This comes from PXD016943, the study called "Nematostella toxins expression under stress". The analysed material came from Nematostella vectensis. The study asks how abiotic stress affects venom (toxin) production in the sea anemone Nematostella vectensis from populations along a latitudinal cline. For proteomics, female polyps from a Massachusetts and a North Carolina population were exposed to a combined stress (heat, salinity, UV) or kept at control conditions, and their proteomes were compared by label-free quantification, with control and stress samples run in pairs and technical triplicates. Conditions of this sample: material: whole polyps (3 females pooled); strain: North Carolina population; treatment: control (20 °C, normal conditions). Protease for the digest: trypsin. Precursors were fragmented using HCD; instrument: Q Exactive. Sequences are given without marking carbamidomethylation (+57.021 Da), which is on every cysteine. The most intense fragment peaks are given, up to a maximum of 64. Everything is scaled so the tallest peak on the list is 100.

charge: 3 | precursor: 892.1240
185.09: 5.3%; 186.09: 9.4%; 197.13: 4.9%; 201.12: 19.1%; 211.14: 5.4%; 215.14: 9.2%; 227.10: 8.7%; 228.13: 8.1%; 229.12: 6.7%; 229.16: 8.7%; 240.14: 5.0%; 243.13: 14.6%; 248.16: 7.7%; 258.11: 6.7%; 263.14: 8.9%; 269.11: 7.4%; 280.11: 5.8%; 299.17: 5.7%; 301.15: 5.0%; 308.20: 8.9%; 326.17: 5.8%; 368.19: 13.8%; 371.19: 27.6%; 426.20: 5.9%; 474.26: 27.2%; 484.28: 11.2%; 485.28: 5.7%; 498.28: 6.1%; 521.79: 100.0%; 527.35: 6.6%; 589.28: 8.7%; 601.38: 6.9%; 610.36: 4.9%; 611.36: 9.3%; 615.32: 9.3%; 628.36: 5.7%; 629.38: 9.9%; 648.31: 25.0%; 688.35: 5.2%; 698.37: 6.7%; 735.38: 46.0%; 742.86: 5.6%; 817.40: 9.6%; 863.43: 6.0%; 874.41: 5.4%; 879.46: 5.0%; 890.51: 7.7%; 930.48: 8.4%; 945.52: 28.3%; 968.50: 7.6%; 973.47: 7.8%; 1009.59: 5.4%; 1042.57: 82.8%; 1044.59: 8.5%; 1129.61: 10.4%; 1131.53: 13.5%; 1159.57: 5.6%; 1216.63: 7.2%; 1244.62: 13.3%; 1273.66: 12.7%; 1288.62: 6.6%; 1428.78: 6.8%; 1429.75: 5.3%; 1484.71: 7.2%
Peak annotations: 735.38 y7 | 368.19 y7²⁺ | 945.52 y9 | 1042.57 y10 | 521.79 y10²⁺ | 1129.61 y11 | 1216.63 y12 | 1273.66 y13 | 243.13 b2 | 371.19 b3 | 484.28 b4 | 615.32 b5 | 1159.57 b10 | 1288.62 b11 | 698.37 b6-H2O | 215.14 a2 | 185.09 int(SP) | 201.12 int(DL-CO) | 211.14 int(PL) | 228.13 int(LN) | 229.12 int(DL) | 258.11 int(EQ) | 308.20 int(PPL)
Proposed peptide: LEQLMTDLNTELGSSPPLPGSFTAR
P(correct): 0.99
Other contenders: none close
Elemental formula: C116H188N30O40S
Calculated monoisotopic mass: 2673.3320 Da
Error: +6.8 ppm
Explained intensity: 58%
Cleavages seen: 12 of 24
Protein match: Staphylococcal nuclease domain-containing protein 1 (NEMVEDRAFT_v1g183195, A7RXU0)
Taxon: Nematostella vectensis
Observed mass: 2673.350 Da
Termini: one end was not made by the enzyme
Residues whose order the peaks leave open: L1-E2, T6-T10, P17-L18, P19-R25